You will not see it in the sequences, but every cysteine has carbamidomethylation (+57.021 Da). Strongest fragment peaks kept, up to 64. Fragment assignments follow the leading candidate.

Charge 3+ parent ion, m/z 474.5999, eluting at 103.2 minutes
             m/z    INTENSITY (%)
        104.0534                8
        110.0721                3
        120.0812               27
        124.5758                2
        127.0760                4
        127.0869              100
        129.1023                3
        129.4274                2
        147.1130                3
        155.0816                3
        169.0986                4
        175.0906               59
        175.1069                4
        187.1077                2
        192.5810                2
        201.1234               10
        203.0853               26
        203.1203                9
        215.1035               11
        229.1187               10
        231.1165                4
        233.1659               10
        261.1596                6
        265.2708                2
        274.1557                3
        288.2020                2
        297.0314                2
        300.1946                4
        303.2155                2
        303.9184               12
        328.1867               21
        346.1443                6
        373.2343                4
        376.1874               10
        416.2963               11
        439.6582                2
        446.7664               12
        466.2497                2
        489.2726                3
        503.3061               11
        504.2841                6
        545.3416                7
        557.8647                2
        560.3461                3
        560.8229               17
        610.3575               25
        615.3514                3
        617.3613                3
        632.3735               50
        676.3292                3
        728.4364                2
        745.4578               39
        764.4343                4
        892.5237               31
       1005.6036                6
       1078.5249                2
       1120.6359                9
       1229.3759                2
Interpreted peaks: y1 147.11, y2 303.22, y3 416.30, y4 545.34, y5 632.37, y6 745.46, y6(2+) 373.23, y7 892.52, y7(2+) 446.77, y8 1005.60, y8(2+) 503.31, y9 1120.64, y9(2+) 560.82, y10(2+) 610.36, b2 203.09, y1-H2O 129.10, y5-NH3 615.35, y6-NH3 728.44, a2 175.09, a3 274.16, int. VD-CO 187.11, int. LS 201.12, int. MV-CO 203.12, int. VD 215.10, int. DL 229.12, int. MV 231.12, int. LF-CO 233.17, int. LF 261.16, int. VDL 328.19, int. MVD 346.14, int. DLF 376.19, int. DLFL 489.27, immonium M 104.05, immonium F 120.08
Assignment: AMVDLFLSELRK
Confidence: high, 99%
Could also be: nothing close
Molecular formula: C64H108N16O18S; Precursor mass error: +2.1 ppm; Share of listed intensity explained: 73%; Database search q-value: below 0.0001; Neutral mass: 1420.778 Da; Residues the ladder does not order: A1-M2

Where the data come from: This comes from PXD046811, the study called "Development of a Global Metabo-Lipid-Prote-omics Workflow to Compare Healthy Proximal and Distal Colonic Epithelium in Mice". Derived from Mus musculus. Recorded for this sample: genotype: wild type; health: healthy. Cleavage enzyme: trypsin. MS instrument: Q Exactive HF-X | fragmentation: HCD.